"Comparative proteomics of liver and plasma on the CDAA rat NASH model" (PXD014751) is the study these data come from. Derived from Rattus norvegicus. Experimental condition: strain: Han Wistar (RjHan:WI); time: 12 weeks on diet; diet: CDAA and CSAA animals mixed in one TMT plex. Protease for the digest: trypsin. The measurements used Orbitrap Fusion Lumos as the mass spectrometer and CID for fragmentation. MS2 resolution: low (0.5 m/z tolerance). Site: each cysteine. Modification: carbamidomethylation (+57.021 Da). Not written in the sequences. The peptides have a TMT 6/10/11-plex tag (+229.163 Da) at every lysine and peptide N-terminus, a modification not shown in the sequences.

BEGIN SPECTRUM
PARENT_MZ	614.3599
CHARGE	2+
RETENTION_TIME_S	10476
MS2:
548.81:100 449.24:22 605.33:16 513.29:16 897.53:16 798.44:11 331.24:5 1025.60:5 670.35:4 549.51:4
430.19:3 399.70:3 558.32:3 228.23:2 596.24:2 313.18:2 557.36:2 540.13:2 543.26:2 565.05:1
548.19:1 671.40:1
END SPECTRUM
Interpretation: TPEIQVQAL
ID confidence: 99%
Mods: only the fixed ones; Formula: C52[13C]4H95N12[15N]O17; Explained intensity: 28%; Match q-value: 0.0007; From protein: Enoyl Coenzyme A hydratase domain containing 2 (Predicted), isoform CRA_a (Echdc2, A6JYU2); Species: Rattus norvegicus; Neutral mass: 1226.705 Da; Specificity: one end was not made by the enzyme; Order taken from the database: T1-E3, V6-Q7, A8-L9
Marked peaks:
* 430.19 = y(4)
* 558.32 = y(5)
* 557.36 = b(3)
* 670.35 = b(4)
* 798.44 = b(5)
* 1025.60 = b(7)
* 313.18 = y(3)-18
* 897.53 = y(8) or b(6)
* 605.33 = precursor-18^2+